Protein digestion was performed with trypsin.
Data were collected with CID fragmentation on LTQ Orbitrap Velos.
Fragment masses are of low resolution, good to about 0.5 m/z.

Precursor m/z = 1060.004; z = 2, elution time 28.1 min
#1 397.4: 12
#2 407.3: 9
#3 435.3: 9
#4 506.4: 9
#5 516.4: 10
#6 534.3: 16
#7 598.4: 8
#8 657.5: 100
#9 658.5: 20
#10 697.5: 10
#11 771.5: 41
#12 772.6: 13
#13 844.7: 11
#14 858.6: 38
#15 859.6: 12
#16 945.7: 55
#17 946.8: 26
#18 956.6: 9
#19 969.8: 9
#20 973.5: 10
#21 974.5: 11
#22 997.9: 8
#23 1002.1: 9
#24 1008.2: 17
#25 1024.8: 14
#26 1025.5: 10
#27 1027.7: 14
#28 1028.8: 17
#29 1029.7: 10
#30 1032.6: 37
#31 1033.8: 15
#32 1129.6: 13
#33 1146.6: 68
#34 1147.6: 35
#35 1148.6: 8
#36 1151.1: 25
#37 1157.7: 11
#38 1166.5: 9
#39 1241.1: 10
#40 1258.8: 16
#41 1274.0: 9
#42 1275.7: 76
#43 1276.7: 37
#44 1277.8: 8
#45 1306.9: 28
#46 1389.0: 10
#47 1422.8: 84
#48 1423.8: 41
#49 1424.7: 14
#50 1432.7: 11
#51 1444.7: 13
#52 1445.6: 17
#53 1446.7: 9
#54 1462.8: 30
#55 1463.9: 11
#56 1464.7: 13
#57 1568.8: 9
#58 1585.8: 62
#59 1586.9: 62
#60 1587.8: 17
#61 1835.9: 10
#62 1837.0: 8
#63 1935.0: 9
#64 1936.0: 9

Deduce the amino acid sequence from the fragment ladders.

Converting the precursor at m/z 1060.004 (2+) to neutral mass gives 2117.993 Da.

y series (read from the C-terminus; start 19.018, water plus a proton):
y ion 397.4: +378.4 = a stretch of undetermined residues
y ion 657.5: +260.1 = a mass that would fit E + M, or F + L/I, or L/I + M(+15.99), or P + Y
y ion 771.5: +114.0 = N
y ion 858.6: +87.1 = S
y ion 945.7: +87.1 = S
y ion 1032.6: +86.9 = S
y ion 1146.6: +114.0 = N
y ion 1275.7: +129.1 = E
y ion 1422.8: +147.1 = F
y ion 1585.8: +163.0 = Y
Remaining mass between the last y ion and MH+: 533.2 = a stretch of undetermined residues

b series, N-terminal residue first, counted from a proton (1.007):
b ion 435.3: +434.3 = a stretch of undetermined residues
b ion 534.3: +99.0 = V
b ion 697.5: +163.2 = Y
b ion 973.5: +276.0 = a mass that would fit E + F, or E + M(+15.99), or L/I + Y
b ion 1462.8: +489.3 = a stretch of undetermined residues
b ion 1835.9: +373.1 = a stretch of undetermined residues
b ion 1935.0: +99.1 = V
Mass difference, last b ion to MH+ minus H2O: 166.0 = a stretch of undetermined residues

Given the precursor mass, the b ion at 1835.9 and the y ion at 397.4 break bonds that are 113.3 apart: L/I

Partial sequence: <gap 434.3>VYFENSSSN<gap 260.1>LV<gap 166.0>. Mass does not tell L from I, so L stands for either.

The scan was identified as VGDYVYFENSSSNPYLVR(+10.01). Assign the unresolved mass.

434.3 = VGDY (calculated 434.180)
260.1 = PY (calculated 260.116)
166.0 = R(+10.01) (calculated 166.109)
Calculated mass 2117.993 Da; observed 2117.993 Da.

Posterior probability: 99%
Fragment annotation: y3 (397.4), a4 (407.3), b4 (435.3), a5 (506.4), b5-H2O (516.4), b5 (534.3), y5 (657.5), y5 iso1 (658.5), b6 (697.5), y6 (771.5), y6 iso1 (772.6), y7 (858.6), y7 iso1 (859.6), y8 (945.7), y8 iso1 (946.8), b8 (973.5), y9 (1032.6), y9 iso1 (1033.8), y10-NH3 (1129.6), y10 (1146.6), y10 iso1 (1147.6), y11-NH3 (1258.8), y11 (1275.7), y11 iso1 (1276.7), y12 (1422.8), y12 iso1 (1423.8), b13-H2O (1444.7), b13-NH3 (1445.6), b13-NH3 iso1 (1446.7), b13 (1462.8), b13 iso1 (1463.9), y13-NH3 (1568.8), y13 (1585.8), y13 iso1 (1586.9), b16 (1835.9), b16 iso1 (1837.0), b17 (1935.0), b17 iso1 (1936.0)